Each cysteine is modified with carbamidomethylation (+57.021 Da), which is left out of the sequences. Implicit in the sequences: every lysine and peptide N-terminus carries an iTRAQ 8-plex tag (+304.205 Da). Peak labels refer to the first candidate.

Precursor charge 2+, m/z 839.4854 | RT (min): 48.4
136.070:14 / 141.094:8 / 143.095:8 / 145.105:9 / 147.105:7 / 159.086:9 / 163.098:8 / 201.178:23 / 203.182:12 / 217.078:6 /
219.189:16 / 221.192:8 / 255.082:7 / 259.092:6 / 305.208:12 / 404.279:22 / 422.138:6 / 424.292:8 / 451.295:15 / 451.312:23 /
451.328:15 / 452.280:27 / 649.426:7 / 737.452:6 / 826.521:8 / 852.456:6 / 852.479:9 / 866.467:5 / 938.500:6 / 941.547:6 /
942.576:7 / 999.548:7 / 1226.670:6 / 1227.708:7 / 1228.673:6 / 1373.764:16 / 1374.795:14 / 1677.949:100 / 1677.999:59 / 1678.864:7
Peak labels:
  451.312 y1
  1226.670 y7
  452.280 b1
  852.456 b4
  424.292 a1
  1677.949 precursor
Peptide call: FWVDFIDK
Confidence: 90%
Alternative assignments: none found
Error: +10.4 ppm | Backbone bonds with an ion: 3 of 7 | Precursor neutral mass: 1676.956 Da

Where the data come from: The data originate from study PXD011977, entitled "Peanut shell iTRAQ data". The specimen is from Arachis hypogaea. Experimental condition: run type: fraction series; material: shell; extract: high-pH reversed-phase peptide fraction; itraq channels: mixed treatment conditions. enzyme=trypsin. Note that the instrument was TripleTOF 5600.